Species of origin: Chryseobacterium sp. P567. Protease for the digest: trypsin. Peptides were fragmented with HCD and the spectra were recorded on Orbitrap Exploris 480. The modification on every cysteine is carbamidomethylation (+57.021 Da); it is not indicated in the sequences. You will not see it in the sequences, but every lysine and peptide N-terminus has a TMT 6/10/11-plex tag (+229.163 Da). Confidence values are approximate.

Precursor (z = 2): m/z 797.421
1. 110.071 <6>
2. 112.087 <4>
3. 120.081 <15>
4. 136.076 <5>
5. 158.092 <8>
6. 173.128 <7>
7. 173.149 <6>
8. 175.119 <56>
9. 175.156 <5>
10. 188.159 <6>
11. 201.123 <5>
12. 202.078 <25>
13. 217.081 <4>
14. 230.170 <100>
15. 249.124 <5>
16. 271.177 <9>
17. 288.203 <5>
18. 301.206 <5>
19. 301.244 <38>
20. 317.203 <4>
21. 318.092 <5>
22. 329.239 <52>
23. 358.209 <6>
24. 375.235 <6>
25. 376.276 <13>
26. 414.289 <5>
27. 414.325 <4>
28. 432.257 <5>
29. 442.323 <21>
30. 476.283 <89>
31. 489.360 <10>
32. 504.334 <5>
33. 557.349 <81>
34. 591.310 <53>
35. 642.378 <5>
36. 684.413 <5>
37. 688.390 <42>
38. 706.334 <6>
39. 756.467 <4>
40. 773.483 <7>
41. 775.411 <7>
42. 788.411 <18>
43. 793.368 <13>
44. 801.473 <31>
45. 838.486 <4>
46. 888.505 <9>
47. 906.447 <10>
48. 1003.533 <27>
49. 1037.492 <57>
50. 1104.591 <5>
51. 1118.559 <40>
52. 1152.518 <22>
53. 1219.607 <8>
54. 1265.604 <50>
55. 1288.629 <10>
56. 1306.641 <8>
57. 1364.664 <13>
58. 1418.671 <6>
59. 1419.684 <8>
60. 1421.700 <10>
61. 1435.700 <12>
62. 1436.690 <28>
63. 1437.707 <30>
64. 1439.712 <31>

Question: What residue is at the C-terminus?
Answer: R (arginine).

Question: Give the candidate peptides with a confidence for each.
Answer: VLDMISDDTSLR, probability 99%

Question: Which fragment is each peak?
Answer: intact tag 230.170; y(4) 476.283; b(3) 557.349; y(9) 1037.492; y(1) 175.119; y(5) 591.310; b(1) 329.239; y(11) 1265.604; b(4) 688.390; b(8) 1118.559; a(1) 301.244; b(5) 801.473; b(7) 1003.533; y(10) 1152.518; b(2) 442.323; prec-H2O²⁺ 788.411; y(7) 793.368; y(8) 906.447; b(10)-H2O 1288.629; y(2)-NH3 271.177; b(6) 888.505; y(1)-NH3 158.092; b(9) 1219.607; b(10) 1306.641; IS-CO internal 173.128; a(5) 773.483; y(6) 706.334; y(3) 375.235; y(3)-NH3 358.209; y(2) 288.203; SDD internal 318.092; IS internal 201.123; a(2) 414.325; immonium R-NH3 112.087; DT internal 217.081

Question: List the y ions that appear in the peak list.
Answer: y1, y2, y3, y4, y5, y6, y7, y8, y9, y10 and y11.

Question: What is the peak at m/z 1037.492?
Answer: mz=1037.492; ion=y(9); description=the last 9 residues (MISDDTSLR), charge 1+